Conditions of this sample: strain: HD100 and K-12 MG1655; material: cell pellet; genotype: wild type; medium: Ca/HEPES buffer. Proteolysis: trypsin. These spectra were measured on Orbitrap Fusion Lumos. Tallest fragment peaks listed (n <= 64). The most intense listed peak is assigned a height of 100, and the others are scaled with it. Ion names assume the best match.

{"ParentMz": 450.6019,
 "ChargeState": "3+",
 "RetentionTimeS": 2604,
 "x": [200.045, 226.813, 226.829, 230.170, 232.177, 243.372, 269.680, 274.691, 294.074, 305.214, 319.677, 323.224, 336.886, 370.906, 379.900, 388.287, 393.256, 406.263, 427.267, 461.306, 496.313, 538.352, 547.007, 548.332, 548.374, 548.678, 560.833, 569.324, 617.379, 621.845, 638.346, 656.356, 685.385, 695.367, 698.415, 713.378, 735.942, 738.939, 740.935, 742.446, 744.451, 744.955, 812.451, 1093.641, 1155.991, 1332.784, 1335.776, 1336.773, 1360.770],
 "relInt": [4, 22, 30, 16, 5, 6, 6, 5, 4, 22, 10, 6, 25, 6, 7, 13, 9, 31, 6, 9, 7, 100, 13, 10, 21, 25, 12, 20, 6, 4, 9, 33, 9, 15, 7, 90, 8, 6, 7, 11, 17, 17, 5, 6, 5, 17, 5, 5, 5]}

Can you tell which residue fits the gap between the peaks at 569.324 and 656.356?
Measured gap 87.032 versus residue mass 87.032: a match to serine (S).

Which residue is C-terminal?
K, lysine.

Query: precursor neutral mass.
Result 1348.784 Da; calc: (m/z − 1.00728) × 3.

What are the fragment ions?
y2 (538.352) | y2^2 (269.680) | b1 (406.263) | b2 (569.324) | b3 (656.356) | b4 (713.378) | b5 (812.451) | b3-H2O (638.346) | b4-H2O (695.367) | a4 (685.385) | whole tag (305.214)

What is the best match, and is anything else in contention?
(tmtpro)-TYSGVSK(tmtpro) [95%]

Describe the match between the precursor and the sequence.
The expected m/z is 450.6022, making the error -0.7 ppm.

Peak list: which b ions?
b1, b2, b3, b4 and b5.